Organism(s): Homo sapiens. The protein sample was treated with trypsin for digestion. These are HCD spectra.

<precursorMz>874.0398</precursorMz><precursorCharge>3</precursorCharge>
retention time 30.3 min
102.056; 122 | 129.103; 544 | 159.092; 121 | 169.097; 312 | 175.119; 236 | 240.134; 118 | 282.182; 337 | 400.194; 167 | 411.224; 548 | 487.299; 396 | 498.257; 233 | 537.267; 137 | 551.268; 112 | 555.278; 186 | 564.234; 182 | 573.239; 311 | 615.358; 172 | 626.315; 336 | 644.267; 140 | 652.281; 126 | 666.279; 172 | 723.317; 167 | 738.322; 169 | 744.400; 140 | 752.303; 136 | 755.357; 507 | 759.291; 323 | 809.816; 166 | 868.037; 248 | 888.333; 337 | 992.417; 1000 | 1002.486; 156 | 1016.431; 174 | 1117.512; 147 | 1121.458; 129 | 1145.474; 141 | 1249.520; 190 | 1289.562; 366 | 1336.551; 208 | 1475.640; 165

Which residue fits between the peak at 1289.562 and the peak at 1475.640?
The residue matching the gap of 186.078 is tryptophan (W), residue mass 186.079.

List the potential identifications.
RGADEDDEKEWGDDEEEQPSKR
Match confidence: 99%
Close rivals: nothing close

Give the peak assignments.
102.056 is imm E, 159.092 is imm W, 175.119 is y1, 400.194 is b4, 487.299 is y4, 564.234 is b10-H2O(2+), 573.239 is b10(2+), 615.358 is y5, 644.267 is b6, 666.279 is b11(2+), 738.322 is y12(2+), 744.400 is y6, 752.303 is b13(2+), 759.291 is b7, 809.816 is b14(2+), 868.037 is prec-H2O(3+), 888.333 is b8, 1002.486 is y8, 1016.431 is b9, 1117.512 is y9, 1145.474 is b10, 1289.562 is y11, 1475.640 is y12

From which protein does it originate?
Spliceosome associated factor 3, U4/U6 recycling protein (SART3, Q15020), residues 623 to 644.

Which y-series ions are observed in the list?
y1, y4, y5, y6, y8, y9, y11 and y12.

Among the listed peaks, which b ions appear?
b4, b6, b7, b8, b9, b10, b11, b13 and b14.